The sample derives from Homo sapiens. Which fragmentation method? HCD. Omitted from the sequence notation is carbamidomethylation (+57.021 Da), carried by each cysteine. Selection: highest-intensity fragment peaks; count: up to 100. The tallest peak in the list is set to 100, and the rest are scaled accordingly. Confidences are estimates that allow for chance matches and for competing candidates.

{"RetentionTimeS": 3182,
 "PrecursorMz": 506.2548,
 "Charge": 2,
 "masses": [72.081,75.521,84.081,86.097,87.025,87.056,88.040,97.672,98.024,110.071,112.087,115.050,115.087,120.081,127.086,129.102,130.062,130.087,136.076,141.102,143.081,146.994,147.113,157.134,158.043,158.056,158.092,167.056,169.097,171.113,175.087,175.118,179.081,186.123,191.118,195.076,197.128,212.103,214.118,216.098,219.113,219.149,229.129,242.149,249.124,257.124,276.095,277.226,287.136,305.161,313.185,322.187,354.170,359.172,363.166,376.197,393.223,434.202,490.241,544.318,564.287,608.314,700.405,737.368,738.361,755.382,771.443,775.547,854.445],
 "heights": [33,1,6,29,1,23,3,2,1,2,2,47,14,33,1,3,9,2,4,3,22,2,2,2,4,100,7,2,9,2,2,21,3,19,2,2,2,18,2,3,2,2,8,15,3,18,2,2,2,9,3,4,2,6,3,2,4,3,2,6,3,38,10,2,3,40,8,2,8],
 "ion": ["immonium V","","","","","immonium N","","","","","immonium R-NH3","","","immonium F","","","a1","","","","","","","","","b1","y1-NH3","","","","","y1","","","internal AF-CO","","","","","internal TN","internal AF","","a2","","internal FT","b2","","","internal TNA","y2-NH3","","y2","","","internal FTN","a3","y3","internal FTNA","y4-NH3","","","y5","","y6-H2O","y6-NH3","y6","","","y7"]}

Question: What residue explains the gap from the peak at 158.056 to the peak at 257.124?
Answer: It works out to 99.068, which fits valine (V) (residue mass 99.068).

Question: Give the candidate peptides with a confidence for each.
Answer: (+43.01)-NVFTNAFR [0.99]